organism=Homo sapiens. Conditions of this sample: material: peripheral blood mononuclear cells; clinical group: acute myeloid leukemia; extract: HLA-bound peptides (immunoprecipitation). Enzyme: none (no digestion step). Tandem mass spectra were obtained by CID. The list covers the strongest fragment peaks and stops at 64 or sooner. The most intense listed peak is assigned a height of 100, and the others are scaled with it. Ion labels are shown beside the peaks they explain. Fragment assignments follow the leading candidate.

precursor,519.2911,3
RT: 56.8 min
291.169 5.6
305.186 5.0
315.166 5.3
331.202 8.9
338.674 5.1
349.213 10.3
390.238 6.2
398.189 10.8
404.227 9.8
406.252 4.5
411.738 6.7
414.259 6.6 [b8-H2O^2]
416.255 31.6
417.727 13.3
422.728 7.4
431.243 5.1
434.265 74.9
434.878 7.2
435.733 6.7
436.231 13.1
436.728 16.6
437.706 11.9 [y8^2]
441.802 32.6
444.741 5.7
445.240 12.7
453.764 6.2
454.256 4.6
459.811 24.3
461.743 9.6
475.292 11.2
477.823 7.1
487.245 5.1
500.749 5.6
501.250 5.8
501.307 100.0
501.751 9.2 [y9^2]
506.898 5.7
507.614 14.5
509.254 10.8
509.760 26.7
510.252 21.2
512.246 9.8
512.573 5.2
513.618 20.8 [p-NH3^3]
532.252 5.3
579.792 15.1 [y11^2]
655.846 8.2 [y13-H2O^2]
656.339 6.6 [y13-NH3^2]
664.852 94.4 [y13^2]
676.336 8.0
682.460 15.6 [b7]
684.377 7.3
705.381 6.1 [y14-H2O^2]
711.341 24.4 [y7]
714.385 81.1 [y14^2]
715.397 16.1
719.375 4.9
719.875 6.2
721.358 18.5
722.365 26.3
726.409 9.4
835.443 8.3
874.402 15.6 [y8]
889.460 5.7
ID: KVGIVGKYGTRYGAS (confidence 90%)
Mods: none
Formula: C70H114N20O20
Monoisotopic mass: 1554.8518 Da
Error: -0.2 ppm
Matched intensity: 31%
Bonds covered: 6 of 14
Taxon: Homo sapiens
Neutral mass: 1554.851 Da